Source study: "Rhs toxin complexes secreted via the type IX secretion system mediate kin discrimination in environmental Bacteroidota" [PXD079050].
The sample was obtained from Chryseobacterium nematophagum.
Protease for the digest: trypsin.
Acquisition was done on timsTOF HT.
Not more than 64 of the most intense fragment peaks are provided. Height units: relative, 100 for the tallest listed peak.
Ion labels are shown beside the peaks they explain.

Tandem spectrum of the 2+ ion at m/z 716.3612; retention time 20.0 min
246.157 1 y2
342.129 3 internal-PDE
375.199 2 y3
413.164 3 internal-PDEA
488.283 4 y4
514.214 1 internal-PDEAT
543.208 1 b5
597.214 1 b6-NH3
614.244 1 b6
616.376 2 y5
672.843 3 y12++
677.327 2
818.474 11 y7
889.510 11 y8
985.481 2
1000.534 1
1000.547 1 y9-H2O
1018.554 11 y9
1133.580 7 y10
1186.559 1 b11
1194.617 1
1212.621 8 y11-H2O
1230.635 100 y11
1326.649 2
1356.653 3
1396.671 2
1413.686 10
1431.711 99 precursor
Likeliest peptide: SNPDEATTKIEAR - almost certain, 99%
Modifications: none | Theoretical neutral mass: 1430.7001 Da | Error: +5.4 ppm | Matched intensity: 92% | Cleavages seen: 10 of 12 | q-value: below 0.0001 | Precursor neutral mass: 1430.708 Da